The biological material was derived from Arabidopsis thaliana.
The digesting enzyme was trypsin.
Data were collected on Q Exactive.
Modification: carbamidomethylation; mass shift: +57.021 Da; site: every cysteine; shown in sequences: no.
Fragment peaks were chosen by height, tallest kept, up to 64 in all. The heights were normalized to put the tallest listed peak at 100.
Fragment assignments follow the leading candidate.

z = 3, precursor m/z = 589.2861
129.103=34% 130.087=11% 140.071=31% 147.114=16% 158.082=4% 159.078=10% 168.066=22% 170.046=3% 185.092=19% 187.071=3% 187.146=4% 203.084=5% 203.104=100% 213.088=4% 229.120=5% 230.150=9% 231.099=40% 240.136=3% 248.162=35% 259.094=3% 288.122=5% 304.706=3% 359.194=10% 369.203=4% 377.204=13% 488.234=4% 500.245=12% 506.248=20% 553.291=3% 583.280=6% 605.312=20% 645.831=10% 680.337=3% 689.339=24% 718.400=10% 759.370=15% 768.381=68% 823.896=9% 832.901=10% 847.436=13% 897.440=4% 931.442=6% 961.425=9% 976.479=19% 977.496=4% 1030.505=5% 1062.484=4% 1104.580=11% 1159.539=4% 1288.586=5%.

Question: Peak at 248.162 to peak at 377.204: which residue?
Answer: A residue mass of 129.043, that of glutamate (E), matches the observed gap of 129.042.

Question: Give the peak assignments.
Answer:
147.114  y1 +K
248.162  y2 +T
377.204  y3 +E
506.248  y4 +E
605.312  y5 +V
718.400  y6 +I
847.436  y7 +E
976.479  y8 +E
1104.580  y9 +K
645.831  y11²⁺ +GE
689.339  y12²⁺ +S
768.381  y14²⁺ +GT
832.901  y15²⁺ +E
231.099  b2 +TE
288.122  b3 +G
129.103  y1-H2O
130.087  y1-NH3
230.150  y2-H2O
359.194  y3-H2O
488.234  y4-H2O
680.337  y12-H2O²⁺
759.370  y14-H2O²⁺
823.896  y15-H2O²⁺
213.088  b2-H2O
203.104  a2
583.280  p-H2O³⁺
159.078  internal GT
187.071  internal EG
229.120  internal VE
259.094  internal EE

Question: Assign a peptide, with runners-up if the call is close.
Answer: {"TEGTSGEKEEIVEETK": "almost certain"}

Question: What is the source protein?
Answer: Plasma membrane-associated cation-binding protein 1 (PCAP1, Q96262), residues 158 to 173 (shared; other genes: 3).